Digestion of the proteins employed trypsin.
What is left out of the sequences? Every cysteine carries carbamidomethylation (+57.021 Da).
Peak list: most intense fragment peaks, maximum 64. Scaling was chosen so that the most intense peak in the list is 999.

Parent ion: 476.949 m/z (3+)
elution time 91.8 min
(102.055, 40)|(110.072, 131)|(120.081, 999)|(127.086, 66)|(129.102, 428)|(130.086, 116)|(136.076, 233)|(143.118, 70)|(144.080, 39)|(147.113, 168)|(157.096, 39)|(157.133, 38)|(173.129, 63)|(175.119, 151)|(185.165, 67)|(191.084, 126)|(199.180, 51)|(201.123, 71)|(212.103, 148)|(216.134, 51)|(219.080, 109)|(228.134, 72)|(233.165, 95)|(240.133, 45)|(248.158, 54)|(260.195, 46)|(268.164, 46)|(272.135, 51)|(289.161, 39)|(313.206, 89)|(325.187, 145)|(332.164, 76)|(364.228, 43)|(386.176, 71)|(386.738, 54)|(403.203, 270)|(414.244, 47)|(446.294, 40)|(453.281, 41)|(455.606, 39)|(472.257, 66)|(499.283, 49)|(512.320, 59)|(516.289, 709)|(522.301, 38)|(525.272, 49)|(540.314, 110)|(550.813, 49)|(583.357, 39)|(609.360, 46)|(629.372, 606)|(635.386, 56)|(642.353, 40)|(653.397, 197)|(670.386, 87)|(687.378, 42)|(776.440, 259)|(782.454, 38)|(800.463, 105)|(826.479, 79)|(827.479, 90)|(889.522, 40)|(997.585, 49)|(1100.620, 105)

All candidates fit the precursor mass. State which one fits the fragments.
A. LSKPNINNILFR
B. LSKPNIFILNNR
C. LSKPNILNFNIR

B
b and y ions with a match: 8 for A, 13 for B and 8 for C.

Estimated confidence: secure
Labelled peaks: 120.081 -> Imm-F, 516.289 -> y4, 629.372 -> y5, 403.203 -> y3, 776.440 -> y6, 653.397 -> b6, 175.119 -> y1, 212.103 -> internal-PN, 325.187 -> internal-PNI, 540.314 -> b5, 1100.620 -> y9, 800.463 -> b7, 228.134 -> internal-NI, 386.176 -> y3-NH3, 201.123 -> b2, 472.257 -> internal-PNIF, 173.129 -> a2, 512.320 -> a5, 635.386 -> b6-H2O, 272.135 -> y2-NH3, 216.134 -> internal-SK, 550.813 -> y9++, 453.281 -> internal-KPNI, 889.522 -> y7, 289.161 -> y2, 782.454 -> b7-H2O, 522.301 -> b5-H2O
Likely also present: M(ox)ALVGLGVSHSVLK/3 at m/z 476.27, with 147.113 -> y1, 219.080 -> b2, 260.195 -> y2, 332.164 -> b3, 446.294 -> y4, 583.357 -> y5, 670.386 -> y6, 826.479 -> y8